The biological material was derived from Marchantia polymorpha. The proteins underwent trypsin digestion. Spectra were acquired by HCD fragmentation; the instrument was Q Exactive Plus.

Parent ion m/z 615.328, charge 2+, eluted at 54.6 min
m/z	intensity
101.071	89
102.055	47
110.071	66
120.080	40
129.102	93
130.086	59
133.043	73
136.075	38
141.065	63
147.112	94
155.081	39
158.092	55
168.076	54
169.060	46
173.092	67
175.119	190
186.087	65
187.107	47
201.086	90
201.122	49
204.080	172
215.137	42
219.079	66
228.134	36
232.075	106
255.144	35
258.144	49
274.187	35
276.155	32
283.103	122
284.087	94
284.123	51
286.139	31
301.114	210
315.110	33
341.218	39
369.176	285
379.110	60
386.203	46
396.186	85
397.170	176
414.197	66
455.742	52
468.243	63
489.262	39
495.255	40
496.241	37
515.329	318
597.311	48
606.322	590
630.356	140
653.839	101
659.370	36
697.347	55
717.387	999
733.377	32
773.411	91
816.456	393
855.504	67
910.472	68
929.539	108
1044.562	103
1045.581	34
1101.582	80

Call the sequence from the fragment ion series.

The precursor at m/z 615.328, charge 2+, has a neutral mass of 1228.641 Da.

y ladder (C-terminus first), start = water + proton (19.018):
y1 175.119: +156.101 = R
y2 274.187: +99.068 = V
y 515.329: +241.142 = a gap (could be L/I + Q, in either order)
y 630.356: +115.027 = D
y 717.387: +87.031 = S
y 816.456: +99.069 = V
y 929.539: +113.083 = L/I
y 1044.562: +115.023 = D
y 1101.582: +57.020 = G
MH+ - last y ion: 128.07 = Q

b-ion series, N-terminus onward, starting at 1.007 (a proton):
b2 186.087: +185.080 = a gap (could be A + N, or G + Q, in either order)
b3 301.114: +115.027 = D
b4 414.197: +113.083 = L/I

Reading, N- to C-terminus: QGDLVSD[241.142 Da]VR (unresolved stretches are given as masses). Read L as L or I.

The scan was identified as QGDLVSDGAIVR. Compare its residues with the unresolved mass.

The gap of 241.142 is GAI, calculated 241.143.
Peptide mass: 1228.641 Da (calculated).

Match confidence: almost certain, 99%
Peak labels: 717.387 (y7); 606.322 (p-H2O^2); 816.456 (y8); 515.329 (y5); 301.114 (b3); 175.119 (y1); 397.170 (b4-NH3); 630.356 (y6); 283.103 (b3-H2O); 929.539 (y9); 1044.562 (y10); 284.087 (b3-NH3); 101.071 (a1); 396.186 (b4-H2O); 1101.582 (y11); 414.197 (b4); 186.087 (b2); 158.092 (a2); 168.076 (b2-H2O); 187.107 (internal VS); 169.060 (b2-NH3); 386.203 (a4); 495.255 (b5-H2O); 341.218 (internal GAIV); 496.241 (b5-NH3); 274.187 (y2); 286.139 (internal GDL)